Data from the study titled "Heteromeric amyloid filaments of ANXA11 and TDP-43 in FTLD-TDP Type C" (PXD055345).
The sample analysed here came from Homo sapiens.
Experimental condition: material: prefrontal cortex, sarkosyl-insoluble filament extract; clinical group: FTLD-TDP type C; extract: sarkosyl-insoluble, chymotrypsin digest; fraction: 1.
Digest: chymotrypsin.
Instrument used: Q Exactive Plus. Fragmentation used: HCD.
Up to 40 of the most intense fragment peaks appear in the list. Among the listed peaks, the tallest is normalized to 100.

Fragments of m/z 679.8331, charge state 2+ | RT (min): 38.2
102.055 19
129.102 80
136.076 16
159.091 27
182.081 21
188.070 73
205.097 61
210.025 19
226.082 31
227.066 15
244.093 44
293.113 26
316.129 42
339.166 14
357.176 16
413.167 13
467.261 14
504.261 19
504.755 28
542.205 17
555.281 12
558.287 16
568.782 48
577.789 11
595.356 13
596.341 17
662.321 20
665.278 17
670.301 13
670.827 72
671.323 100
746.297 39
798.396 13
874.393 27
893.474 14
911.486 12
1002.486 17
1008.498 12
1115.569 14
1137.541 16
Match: QDIKKPAEDEW 99%
Molecular formula: C60H91N15O21
Precursor mass error: +0.2 ppm
Source protein: Ferritin light chain (FTL, P02792)
Measured neutral mass: 1357.652 Da
Fragment matches: 205.10: y1, 746.30: y6, 874.39: y7, 1002.49: y8, 1115.57: y9, 558.29: y9++, 244.09: b2, 357.18: b3, 577.79: b10++, 316.13: y2-H2O, 226.08: b2-H2O, 227.07: b2-NH3, 339.17: b3-H2O, 467.26: b4-H2O, 595.36: b5-H2O, 596.34: b5-NH3, 893.47: b8-NH3, 1008.50: b9-NH3, 504.26: b9-H2O++, 504.76: b9-NH3++, 1137.54: b10-NH3, 568.78: b10-H2O++, 670.83: parent-H2O++, 671.32: parent-NH3++, 413.17: internal PAED, 542.21: internal PAEDE, 102.06: imm. E, 159.09: imm. W